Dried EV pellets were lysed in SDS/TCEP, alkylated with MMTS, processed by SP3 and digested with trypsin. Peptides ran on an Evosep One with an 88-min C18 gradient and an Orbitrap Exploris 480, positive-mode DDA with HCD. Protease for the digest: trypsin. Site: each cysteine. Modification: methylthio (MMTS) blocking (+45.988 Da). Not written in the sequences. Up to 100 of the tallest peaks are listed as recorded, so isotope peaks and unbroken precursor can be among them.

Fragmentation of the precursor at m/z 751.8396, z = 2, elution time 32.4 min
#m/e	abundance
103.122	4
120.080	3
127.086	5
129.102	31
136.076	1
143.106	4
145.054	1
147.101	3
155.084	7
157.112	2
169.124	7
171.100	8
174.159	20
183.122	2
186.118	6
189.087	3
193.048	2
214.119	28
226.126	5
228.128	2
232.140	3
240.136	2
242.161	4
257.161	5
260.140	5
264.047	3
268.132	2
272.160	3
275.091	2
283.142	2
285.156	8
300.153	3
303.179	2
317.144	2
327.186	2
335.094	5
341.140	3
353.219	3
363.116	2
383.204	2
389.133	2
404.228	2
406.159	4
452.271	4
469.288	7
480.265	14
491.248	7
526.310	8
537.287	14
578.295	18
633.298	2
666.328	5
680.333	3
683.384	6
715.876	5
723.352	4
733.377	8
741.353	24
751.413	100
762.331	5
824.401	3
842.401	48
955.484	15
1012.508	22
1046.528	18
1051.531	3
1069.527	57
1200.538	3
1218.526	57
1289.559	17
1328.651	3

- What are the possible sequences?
  1. GGVACGGLTYSSTAGR [almost certain, 99%]

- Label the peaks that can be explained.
  136.076	immonium Y
189.087	int. ST
214.119	b3+
232.140	y2+
257.161	a4+
264.047	int. CGG
272.160	int. GLT
285.156	b4+
303.179	y3+
317.144	int. STAG
404.228	y4+
578.295	y6+
741.353	y7+
762.331	b9+
842.401	y8+
955.484	y9+
1012.508	y10+
1069.527	y11+
1218.526	y12+
1289.559	y13+